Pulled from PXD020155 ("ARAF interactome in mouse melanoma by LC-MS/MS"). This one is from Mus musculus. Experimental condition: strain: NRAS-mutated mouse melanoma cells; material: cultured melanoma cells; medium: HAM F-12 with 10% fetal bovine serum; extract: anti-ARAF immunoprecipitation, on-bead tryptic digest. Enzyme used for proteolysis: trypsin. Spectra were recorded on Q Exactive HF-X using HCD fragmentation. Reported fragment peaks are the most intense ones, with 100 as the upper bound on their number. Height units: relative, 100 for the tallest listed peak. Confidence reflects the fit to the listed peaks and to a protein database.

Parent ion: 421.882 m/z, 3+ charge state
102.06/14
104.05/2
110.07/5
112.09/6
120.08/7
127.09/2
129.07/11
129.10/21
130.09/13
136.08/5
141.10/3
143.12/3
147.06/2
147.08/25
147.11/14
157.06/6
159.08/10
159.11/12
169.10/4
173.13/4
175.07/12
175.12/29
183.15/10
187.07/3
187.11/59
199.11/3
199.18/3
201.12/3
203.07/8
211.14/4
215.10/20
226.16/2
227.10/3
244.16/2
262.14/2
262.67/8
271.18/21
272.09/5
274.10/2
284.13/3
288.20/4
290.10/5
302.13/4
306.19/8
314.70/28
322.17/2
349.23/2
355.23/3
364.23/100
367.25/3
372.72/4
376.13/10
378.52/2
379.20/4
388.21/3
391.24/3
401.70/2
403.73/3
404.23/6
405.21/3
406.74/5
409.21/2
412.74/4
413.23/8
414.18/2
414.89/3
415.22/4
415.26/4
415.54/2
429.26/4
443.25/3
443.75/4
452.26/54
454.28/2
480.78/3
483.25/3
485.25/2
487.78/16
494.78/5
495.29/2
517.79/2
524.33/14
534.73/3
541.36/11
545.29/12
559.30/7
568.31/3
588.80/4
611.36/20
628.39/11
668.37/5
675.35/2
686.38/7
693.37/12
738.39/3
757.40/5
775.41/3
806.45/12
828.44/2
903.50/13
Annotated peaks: y(1) +K = 147.11, y(2) +D = 262.14, y(5) +QRF = 693.37, y(6) +L = 806.45, y(6)++ = 403.73, y(7) +P = 903.50, y(7)++ = 452.26, y(8)++ +A = 487.78, y(9)++ +D = 545.29, y(10)++ +S = 588.80, b(2) +SS = 175.07, b(3) +D = 290.10, y(1)-H2O = 129.10, y(1)-NH3 = 130.09, y(7)-H2O++ = 443.25, y(7)-NH3++ = 443.75, b(2)-H2O = 157.06, b(3)-H2O = 272.09, a(2) = 147.08, int. SDA = 274.10, int. DAP = 284.13, int. PLQRFD = 757.40, imm. R-NH3 = 112.09, imm. F = 120.08
Likeliest peptide: SSDAPLQRFDK
Confidence: firm, 99%
Modifications: none; Calculated monoisotopic mass: 1262.6255 Da; Intensity explained: 31%; Backbone bonds with an ion: 8 of 10; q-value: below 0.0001; Organism: Mus musculus; Order not shown by the fragments: Q7-F9